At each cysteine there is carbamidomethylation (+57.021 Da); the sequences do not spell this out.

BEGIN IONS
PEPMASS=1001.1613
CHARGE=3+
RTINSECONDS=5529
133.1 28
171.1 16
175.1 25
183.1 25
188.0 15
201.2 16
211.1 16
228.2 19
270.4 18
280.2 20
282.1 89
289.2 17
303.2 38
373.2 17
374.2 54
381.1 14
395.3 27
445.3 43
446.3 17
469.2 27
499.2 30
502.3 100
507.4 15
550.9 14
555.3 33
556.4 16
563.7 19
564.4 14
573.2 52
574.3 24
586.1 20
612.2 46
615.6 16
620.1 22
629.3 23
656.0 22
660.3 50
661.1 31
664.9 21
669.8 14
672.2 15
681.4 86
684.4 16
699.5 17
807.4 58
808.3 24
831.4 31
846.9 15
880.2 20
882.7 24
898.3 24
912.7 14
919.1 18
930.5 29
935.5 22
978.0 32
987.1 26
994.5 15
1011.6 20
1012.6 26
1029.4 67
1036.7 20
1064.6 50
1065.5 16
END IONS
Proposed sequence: ISADGNADSVVPLAIGCPTVEQFSAGAAQR
Estimated probability: 99%
Molecular formula: C127H205N37O45S
Calculated monoisotopic mass: 3000.4611 Da
Precursor mass error: +0.3 ppm
Explained intensity: 56%
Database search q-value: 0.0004
Source protein: TonB C-terminal domain-containing protein (N4G62_07000, A0ABU5LPA2)
Observed mass: 3000.462 Da
Stretches of unproven order: I1-S2, A3-A7, D8-S9, P12-C17, P18-V20
Ions assigned: y5 502.3; y13²⁺ 681.4; b11 1029.4; y8 807.4; y3 374.2; y6 573.2; y10 1064.6; y7 660.3; b7-NH3 612.2; y4 445.3; y2 303.2; y6-H2O 555.3; b9 831.4; b10 930.5; y19²⁺ 987.1; y1 175.1; b2-H2O 183.1; y8 isotope 808.3; y6 isotope 574.3; b7 629.3; y9 935.5; b11-H2O 1011.6; y20²⁺ 1036.7; y4 isotope 446.3; b2 201.2; y10 isotope 1065.5; y6-H2O isotope 556.4

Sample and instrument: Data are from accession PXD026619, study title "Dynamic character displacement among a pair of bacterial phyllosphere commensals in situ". The study's record names Rhizobium sp. Leaf68 and Sphingomonas sp. Leaf257. For digestion, trypsin was used. MS2 spectra: HCD, acquired on Orbitrap Fusion. MS2 resolution: low (0.5 m/z tolerance).